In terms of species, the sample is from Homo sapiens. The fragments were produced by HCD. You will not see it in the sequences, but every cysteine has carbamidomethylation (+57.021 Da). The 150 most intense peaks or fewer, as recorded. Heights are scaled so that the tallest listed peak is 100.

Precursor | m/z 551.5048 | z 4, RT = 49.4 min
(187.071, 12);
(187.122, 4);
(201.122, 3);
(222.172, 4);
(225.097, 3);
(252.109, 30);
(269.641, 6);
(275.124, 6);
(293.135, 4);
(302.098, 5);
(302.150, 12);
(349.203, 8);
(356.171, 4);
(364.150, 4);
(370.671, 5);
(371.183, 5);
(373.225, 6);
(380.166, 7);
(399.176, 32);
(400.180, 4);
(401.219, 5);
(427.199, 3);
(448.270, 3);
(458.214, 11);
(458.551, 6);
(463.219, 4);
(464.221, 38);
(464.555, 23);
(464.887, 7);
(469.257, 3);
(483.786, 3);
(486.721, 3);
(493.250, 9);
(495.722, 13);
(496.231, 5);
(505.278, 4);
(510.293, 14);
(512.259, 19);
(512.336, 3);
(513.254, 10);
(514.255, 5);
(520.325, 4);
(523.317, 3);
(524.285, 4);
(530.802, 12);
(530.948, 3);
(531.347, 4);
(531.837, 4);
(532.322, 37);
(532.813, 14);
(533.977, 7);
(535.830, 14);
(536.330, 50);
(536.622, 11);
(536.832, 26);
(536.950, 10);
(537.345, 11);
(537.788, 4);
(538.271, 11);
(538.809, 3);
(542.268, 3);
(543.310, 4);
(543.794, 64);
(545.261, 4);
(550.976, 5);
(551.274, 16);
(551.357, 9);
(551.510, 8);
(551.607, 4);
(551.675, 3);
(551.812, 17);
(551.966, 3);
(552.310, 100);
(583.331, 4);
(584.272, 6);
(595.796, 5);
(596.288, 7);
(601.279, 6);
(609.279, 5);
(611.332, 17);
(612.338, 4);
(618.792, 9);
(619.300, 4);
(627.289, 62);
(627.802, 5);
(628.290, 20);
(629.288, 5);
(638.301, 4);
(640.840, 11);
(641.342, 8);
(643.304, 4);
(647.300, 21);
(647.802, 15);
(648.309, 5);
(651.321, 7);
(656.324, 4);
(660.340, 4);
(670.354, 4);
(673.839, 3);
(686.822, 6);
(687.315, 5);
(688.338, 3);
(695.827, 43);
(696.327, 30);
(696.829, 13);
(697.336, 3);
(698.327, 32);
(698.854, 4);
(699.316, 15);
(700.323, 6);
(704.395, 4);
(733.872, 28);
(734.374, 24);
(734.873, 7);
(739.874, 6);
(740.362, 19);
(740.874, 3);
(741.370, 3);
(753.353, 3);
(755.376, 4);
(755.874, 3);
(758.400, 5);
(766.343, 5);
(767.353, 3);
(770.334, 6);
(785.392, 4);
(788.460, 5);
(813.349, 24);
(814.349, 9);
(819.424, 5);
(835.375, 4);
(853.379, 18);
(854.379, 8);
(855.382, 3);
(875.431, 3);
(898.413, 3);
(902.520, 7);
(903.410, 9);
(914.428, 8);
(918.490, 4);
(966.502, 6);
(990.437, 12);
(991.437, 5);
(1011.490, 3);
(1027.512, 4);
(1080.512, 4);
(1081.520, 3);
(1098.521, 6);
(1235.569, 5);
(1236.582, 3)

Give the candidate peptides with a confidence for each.
[+43.0058]-AHFLDADPGFVHSDGTISHH (0.99)

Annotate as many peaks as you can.
- y(2), 293.135
- y(3), 380.166
- y(4), 493.250
- y(6), 651.321
- y(7), 766.343
- y(8), 853.379
- y(9), 990.437
- y(9)^2, 495.722
- y(10)^2, 545.261
- y(11)^2, 618.792
- y(12)^2, 647.300
- y(13)^2, 695.827
- y(13)^3, 464.221
- b(2), 252.109
- b(3), 399.176
- b(4), 512.259
- b(5), 627.289
- b(6), 698.327
- b(7), 813.349
- y(2)-18, 275.124
- y(8)-18, 835.375
- y(9)-18^2, 486.721
- y(12)-18^2, 638.301
- y(13)-18^2, 686.822
- b(5)-18, 609.279
- b(17)-18^2, 903.410
- a(3), 371.183
- int. DAD, 302.098
- int. PGF, 302.150
- int. PGFV, 401.219
- b(3)+i, 400.180
- y(13)^3+i, 464.555
- y(13)^3+2i, 464.887
- y(11)^2+i, 619.300
- b(5)+i, 628.290
- b(5)+2i, 629.288
- y(12)^2+i, 647.802
- y(12)^2+2i, 648.309
- y(13)^2+i, 696.327
- y(13)^2+2i, 696.829
- y(13)^2+3i, 697.336
- y(7)+i, 767.353
- b(7)+i, 814.349
- y(8)+i, 854.379
- y(8)+2i, 855.382
- y(9)+i, 991.437

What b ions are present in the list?
b2, b3, b4, b5, b6 and b7.

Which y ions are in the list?
y2, y3, y4, y6, y7, y8, y9, y10, y11, y12 and y13.

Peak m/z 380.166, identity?
The signal at m/z 380.166 is annotated y(3): the last 3 residues (SHH), charge 1+.